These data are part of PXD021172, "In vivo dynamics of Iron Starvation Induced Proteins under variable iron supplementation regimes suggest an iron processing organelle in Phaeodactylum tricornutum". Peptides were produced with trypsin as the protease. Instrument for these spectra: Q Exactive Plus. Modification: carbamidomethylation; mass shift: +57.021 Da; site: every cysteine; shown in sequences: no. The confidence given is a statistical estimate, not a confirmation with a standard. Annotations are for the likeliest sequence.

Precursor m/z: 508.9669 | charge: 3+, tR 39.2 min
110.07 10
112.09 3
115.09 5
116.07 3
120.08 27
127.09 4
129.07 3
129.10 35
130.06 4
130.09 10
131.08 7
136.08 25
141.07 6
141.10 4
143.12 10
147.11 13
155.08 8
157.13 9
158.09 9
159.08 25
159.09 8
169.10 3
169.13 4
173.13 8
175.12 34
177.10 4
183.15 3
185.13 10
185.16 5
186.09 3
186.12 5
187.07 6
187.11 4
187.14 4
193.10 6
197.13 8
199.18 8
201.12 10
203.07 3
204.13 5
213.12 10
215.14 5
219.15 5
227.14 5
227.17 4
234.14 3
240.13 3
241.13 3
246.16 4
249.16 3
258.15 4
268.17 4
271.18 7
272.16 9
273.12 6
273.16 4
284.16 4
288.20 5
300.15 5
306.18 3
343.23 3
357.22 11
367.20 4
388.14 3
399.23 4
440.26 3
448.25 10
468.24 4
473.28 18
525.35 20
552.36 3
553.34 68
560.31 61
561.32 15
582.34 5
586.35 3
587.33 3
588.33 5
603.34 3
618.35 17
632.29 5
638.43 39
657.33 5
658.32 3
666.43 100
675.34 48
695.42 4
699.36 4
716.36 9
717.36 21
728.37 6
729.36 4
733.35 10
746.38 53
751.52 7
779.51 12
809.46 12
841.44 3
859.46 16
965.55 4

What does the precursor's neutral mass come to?
Multiplying (m/z − 1.00728) by 3 gives a neutral mass of 1523.879 Da.

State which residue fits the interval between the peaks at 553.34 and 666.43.
The step is 113.09; leucine or isoleucine (L/I) has residue mass 113.08 and matches it.

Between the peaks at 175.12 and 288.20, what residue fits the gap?
The distance between the peaks is 113.08, which fits the residue mass of leucine or isoleucine (L/I), 113.08.

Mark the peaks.
175.12: y1 +R
288.20: y2 +L
473.28: y4 +GQ
560.31: y5 +S
675.34: y6 +D
746.38: y7 +A
859.46: y8 +I
258.15: b2 +TR
357.22: b3 +V
553.34: b5 +PV
666.43: b6 +I
779.51: b7 +I
158.09: y1-NH3
271.18: y2-NH3
657.33: y6-H2O
658.32: y6-NH3
728.37: y7-H2O
841.44: y8-H2O
241.13: b2-NH3
525.35: a5
638.43: a6
751.52: a7
157.13: internal IA-CO
159.08: internal AD-CO
169.13: internal VP-CO
185.13: internal IA
186.09: internal GQ
187.07: internal AD
197.13: internal VP
199.18: internal II-CO
203.07: internal DS
227.17: internal II
273.12: internal SGQ
300.15: internal IAD
388.14: internal DSGQ
112.09: immonium R-NH3

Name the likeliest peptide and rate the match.
TRVPVIIADSGQLR [high]

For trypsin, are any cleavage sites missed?
Yes: after R2 (1 in all).

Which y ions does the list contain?
y1, y2, y4, y5, y6, y7 and y8.

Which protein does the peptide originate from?
Peptidyl-prolyl cis-trans isomerase (PHATRDRAFT_18274, B7FSV6), residues 160 to 173.